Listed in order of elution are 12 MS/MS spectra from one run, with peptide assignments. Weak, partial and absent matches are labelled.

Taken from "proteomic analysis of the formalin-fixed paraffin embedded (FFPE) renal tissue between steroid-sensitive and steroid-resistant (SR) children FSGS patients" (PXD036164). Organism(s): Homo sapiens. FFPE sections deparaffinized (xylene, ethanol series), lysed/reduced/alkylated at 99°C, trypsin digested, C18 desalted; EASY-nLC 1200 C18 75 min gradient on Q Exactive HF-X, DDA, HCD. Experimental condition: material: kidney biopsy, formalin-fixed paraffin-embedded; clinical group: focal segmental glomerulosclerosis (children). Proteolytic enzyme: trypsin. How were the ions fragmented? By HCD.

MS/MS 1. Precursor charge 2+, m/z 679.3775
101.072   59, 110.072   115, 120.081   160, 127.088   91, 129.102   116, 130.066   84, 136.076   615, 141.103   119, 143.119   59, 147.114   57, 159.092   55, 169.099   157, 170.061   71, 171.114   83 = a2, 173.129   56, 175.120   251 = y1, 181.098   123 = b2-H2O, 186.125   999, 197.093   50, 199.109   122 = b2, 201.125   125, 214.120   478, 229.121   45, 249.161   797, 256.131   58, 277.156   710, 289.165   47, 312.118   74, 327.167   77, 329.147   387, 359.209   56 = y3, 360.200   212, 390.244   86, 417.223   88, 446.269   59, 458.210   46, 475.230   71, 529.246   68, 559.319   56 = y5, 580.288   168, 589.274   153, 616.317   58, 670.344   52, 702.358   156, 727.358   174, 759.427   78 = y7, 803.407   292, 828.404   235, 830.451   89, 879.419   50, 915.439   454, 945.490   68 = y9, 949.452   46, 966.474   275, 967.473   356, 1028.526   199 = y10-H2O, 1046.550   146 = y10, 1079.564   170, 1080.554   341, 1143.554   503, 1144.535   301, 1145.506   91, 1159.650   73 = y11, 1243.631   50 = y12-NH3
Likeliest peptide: PTITDASLSLPSR
Certainty: 0.85
Also possible: none found
Chemical formula: C58H100N16O21; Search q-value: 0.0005; Taxon: Homo sapiens; Specificity: one end was not made by the enzyme; Order taken from the database: P1-T2, D5-A6, S7-L8, S9-L10, P11-S12

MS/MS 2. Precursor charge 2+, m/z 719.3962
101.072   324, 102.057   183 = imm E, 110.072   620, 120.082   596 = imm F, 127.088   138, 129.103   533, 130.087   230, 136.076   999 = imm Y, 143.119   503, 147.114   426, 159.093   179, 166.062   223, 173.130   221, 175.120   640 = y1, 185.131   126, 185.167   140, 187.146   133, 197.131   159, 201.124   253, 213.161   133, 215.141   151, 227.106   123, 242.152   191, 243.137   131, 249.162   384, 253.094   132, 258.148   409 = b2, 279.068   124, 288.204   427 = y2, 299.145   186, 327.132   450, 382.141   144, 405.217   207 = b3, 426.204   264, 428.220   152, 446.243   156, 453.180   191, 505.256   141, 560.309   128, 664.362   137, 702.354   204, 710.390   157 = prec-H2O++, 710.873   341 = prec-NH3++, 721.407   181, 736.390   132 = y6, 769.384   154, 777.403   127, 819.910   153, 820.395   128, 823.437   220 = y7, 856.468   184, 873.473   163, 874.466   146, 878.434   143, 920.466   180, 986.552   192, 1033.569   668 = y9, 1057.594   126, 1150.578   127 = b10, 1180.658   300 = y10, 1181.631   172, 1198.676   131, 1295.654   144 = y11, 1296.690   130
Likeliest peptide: K(me)DFPLSGYVELR
Certainty: 0.85
Also possible: none found
Chemical formula: C67H104N16O19; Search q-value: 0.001; Taxon: Homo sapiens; Order taken from the database: P4-L5, G7-E10

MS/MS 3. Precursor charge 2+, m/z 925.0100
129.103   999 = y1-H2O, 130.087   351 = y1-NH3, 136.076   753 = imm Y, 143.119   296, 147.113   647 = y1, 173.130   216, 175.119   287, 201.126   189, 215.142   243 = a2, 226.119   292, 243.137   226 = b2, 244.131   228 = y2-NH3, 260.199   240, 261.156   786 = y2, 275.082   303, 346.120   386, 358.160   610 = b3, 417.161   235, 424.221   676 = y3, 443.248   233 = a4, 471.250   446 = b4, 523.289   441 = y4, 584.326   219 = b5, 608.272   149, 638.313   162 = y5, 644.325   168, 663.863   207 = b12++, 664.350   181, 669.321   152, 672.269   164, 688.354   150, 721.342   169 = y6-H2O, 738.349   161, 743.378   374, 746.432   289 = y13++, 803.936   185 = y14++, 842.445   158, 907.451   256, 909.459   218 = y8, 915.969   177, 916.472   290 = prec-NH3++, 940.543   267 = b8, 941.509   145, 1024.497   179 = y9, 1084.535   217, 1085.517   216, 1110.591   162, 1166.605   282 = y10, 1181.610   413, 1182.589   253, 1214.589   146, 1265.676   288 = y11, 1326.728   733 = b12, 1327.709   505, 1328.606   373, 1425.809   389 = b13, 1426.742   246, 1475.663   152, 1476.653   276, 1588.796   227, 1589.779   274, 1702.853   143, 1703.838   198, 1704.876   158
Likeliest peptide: LEDLIVK(me)DGLTDVYNK
Certainty: 0.90
Also possible: none found
Chemical formula: C83H137N19O28; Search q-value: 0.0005; Taxon: Homo sapiens; Order taken from the database: L1-E2, G9-T11

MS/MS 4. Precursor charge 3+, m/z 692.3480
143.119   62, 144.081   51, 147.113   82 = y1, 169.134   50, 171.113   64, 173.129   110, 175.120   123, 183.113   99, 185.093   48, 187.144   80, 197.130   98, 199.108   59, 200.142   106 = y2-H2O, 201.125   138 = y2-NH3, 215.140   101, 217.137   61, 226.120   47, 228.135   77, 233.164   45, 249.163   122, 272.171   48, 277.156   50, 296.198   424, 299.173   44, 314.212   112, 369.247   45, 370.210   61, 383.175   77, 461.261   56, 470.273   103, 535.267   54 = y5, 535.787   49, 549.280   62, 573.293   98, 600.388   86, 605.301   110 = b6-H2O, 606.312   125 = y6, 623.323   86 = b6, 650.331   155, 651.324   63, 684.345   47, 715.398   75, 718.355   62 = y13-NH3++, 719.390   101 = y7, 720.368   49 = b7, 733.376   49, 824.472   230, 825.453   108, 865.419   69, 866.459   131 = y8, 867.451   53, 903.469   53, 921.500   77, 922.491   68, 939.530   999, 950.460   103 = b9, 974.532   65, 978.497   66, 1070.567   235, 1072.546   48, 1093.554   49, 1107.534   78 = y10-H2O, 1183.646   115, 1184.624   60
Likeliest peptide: N(deam)GLHTVPTEMQFLASTEAK
Certainty: 0.85
Also possible: none found
Chemical formula: C90H143N23O31S; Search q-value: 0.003; Taxon: Homo sapiens; Order taken from the database: N1-V6, T8-E9, M10-Q11, S15-A18

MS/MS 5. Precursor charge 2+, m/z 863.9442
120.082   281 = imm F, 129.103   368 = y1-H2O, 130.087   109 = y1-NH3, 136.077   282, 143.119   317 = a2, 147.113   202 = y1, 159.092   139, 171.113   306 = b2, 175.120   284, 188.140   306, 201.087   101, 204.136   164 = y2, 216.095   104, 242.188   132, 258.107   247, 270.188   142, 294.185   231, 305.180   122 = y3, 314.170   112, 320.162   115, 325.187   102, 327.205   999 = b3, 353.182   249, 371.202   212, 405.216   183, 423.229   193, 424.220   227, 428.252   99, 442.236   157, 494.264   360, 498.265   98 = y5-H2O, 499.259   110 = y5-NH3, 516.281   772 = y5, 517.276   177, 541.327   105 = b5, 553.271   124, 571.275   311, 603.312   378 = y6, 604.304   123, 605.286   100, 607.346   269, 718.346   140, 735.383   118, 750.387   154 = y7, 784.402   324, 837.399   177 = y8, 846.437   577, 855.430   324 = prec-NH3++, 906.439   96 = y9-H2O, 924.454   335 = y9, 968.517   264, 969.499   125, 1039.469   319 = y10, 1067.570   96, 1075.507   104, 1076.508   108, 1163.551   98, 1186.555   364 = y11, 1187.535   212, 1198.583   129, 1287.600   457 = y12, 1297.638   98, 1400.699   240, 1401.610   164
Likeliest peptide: GLK(fo)LTFDSSFSPNTGK
Certainty: 0.90
Also possible: none found
Chemical formula: C77H119N19O26; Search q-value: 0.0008; Taxon: Homo sapiens; Order taken from the database: G1-L2, P12-N13

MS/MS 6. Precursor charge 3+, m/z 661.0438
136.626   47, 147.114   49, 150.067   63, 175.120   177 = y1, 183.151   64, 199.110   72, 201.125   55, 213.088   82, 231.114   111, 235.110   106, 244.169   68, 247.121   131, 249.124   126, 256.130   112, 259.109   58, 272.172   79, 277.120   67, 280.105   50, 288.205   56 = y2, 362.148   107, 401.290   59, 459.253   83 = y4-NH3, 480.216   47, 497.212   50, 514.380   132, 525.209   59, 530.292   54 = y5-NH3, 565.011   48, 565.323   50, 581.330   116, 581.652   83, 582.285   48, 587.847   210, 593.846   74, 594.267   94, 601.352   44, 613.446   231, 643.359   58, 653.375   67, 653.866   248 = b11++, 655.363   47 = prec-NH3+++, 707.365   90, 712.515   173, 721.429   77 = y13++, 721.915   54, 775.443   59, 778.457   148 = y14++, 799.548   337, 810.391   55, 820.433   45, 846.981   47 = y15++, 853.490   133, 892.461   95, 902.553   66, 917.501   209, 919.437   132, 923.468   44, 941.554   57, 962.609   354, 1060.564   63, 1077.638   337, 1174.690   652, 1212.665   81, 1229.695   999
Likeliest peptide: (fo)-FLHNSILRPSLQASTLR
Certainty: 0.30
Also possible: none found

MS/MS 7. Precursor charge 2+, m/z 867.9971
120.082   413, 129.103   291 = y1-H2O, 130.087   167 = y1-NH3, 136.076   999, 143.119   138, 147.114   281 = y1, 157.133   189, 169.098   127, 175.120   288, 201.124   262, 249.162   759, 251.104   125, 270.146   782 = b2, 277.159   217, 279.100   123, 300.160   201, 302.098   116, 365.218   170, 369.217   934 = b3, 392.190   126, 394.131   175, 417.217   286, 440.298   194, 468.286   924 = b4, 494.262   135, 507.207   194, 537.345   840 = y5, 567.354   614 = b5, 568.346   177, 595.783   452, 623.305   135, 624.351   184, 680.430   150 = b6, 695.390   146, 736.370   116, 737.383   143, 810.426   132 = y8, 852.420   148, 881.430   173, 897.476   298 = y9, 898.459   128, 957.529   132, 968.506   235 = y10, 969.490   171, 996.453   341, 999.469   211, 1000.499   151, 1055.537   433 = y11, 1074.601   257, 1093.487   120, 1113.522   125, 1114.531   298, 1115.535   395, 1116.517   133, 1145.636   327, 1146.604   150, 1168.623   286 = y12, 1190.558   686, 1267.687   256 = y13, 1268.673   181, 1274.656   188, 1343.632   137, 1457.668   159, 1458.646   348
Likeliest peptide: (fo)-IQVVVLSASDASPPPVK
Certainty: 0.90
Also possible: none found
Chemical formula: C78H131N19O25; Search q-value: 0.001; Taxon: Homo sapiens; Order taken from the database: I1-Q2, D10-S12, P13-V16

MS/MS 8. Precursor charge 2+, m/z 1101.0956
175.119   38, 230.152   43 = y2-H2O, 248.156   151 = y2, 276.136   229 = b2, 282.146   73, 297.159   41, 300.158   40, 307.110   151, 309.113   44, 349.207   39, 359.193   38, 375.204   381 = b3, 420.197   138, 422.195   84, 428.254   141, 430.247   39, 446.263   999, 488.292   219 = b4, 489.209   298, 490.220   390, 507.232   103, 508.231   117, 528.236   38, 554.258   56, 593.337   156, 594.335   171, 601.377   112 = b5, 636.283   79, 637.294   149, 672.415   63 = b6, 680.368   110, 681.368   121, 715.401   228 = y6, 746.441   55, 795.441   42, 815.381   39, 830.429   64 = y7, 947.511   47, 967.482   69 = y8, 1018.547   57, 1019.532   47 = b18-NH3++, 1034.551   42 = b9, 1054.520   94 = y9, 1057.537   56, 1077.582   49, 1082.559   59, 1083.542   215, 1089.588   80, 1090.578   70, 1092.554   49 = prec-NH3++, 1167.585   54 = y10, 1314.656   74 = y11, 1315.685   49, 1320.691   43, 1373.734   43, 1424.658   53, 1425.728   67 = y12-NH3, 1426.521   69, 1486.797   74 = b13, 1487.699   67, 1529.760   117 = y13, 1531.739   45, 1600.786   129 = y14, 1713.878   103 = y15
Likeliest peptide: (cam)-AFVILASQFLSHDPEQLTK
Certainty: 0.70
Also possible: none found

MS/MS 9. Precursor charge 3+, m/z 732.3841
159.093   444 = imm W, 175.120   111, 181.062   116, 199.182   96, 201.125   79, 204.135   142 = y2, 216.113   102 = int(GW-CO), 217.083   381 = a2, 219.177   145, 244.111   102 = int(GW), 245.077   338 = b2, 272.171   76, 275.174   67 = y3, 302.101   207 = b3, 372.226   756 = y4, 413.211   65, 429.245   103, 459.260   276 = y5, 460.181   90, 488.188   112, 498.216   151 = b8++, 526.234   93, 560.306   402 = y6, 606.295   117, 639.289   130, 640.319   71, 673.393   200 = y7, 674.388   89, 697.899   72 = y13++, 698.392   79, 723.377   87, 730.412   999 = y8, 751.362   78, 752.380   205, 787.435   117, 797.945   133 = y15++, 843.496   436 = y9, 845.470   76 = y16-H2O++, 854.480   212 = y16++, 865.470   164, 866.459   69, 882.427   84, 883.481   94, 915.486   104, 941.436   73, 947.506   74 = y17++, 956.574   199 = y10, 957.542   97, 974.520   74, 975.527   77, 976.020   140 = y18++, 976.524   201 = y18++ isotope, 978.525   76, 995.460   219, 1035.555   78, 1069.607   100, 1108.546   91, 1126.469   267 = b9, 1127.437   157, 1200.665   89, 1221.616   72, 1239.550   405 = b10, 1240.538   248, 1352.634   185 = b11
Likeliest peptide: DEGWLAEH(cam)MLILGITSPAGK
Certainty: 0.70
Also possible: none found

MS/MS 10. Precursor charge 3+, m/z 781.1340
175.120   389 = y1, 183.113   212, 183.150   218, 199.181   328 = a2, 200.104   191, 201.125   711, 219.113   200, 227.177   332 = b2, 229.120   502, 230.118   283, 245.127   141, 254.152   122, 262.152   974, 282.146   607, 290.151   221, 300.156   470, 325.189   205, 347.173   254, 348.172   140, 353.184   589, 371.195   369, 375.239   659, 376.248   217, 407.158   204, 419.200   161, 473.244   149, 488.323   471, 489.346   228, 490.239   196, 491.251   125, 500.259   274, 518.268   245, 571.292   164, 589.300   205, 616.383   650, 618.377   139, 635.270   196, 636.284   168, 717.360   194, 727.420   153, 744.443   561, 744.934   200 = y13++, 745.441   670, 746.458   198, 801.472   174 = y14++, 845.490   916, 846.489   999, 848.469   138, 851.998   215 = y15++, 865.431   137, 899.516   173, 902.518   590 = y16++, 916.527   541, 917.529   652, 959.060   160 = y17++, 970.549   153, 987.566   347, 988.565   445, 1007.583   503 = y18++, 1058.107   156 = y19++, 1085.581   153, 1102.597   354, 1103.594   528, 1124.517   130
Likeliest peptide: LLTPITTLTSEQIQK(me)LLASTR
Certainty: 0.30
Also possible: LLTPITTLTSE(me)QIQKLLASTR (0.10)

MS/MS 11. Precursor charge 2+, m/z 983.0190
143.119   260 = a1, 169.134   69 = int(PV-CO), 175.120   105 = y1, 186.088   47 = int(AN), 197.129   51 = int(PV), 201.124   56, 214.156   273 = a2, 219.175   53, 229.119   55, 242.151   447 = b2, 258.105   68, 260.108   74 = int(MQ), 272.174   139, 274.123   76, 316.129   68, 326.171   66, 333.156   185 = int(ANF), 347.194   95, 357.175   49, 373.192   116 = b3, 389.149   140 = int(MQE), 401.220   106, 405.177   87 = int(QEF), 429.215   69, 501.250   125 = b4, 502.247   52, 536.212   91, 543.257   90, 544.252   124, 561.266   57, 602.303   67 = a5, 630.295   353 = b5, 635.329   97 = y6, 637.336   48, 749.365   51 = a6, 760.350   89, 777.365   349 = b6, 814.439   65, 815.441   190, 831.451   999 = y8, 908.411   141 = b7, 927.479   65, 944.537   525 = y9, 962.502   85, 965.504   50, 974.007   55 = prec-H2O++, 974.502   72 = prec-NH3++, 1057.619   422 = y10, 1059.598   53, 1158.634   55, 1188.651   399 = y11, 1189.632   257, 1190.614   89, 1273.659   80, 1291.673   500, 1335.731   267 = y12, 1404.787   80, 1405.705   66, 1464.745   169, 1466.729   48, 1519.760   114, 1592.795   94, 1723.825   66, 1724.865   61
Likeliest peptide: (cam)-LAMQEFMILPVGAANFR
Certainty: 0.75
Also possible: none found

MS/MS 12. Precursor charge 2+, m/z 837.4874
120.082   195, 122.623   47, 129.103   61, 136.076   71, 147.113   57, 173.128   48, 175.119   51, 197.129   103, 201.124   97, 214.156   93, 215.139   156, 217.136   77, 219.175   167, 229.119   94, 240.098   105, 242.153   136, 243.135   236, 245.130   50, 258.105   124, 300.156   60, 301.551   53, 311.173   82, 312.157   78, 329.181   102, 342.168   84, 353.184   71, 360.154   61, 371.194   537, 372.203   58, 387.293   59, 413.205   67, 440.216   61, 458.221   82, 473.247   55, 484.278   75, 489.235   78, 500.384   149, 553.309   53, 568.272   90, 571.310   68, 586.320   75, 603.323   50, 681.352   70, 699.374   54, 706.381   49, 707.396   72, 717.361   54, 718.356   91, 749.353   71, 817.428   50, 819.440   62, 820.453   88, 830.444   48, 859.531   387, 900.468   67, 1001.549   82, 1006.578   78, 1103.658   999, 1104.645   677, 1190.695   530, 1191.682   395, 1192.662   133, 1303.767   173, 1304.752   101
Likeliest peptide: not identified